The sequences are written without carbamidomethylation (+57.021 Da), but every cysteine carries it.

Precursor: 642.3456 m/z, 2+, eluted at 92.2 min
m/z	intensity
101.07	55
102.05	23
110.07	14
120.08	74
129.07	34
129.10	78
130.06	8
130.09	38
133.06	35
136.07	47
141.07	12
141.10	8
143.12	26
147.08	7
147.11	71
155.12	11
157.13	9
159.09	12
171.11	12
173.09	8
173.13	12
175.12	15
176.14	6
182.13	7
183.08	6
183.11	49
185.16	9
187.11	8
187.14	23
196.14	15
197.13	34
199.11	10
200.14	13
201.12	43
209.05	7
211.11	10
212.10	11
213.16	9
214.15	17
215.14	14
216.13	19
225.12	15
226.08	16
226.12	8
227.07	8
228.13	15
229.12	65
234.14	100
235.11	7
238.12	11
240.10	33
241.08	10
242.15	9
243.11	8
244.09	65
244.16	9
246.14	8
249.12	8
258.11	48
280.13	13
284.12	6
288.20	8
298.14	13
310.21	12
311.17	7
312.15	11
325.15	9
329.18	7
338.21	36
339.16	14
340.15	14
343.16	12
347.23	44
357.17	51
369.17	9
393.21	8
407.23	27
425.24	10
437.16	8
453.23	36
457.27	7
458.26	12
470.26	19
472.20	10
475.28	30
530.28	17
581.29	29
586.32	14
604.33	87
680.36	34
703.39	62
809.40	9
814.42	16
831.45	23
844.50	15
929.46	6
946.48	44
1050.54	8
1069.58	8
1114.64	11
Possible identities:
* [Gln->pyro-Glu]-QLLDQVEQISK | 99%
Modifications: cyclisation to pyroglutamate on the N-terminus
Formula: C56H94N14O20
Mass error: -0.2 ppm
Share of listed intensity explained: 51%
Backbone bonds with an ion: 9 of 10
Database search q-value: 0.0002
Neutral mass: 1282.677 Da
Ion assignments: 101.07 = immonium Q; 102.05 = immonium E; 129.10 = y1-H2O; 130.09 = y1-NH3; 147.11 = y1; 197.13 = a2; 216.13 = y2-H2O; 225.12 = b2; 234.14 = y2; 310.21 = a3; 311.17 = int. QIS-H2O; 329.18 = int. QIS; 338.21 = b3; 343.16 = int. DQV; 347.23 = y3; 357.17 = int. LDQ; 407.23 = y7-H2O²⁺; 425.24 = a4; 453.23 = b4; 457.27 = y4-H2O; 458.26 = y4-NH3; 470.26 = int. LLDQ; 472.20 = int. DQVE; 475.28 = y4; 530.28 = y9²⁺; 581.29 = b5; 586.32 = y5-H2O; 604.33 = y5; 680.36 = b6; 703.39 = y6; 809.40 = b7; 814.42 = y7-NH3; 831.45 = y7; 929.46 = y8-NH3; 946.48 = y8; 1050.54 = b9

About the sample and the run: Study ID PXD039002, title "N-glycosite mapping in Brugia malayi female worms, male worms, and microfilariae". Organism of origin: Brugia malayi. The proteins underwent trypsin digestion. Which instrument and fragmentation? Q Exactive and HCD.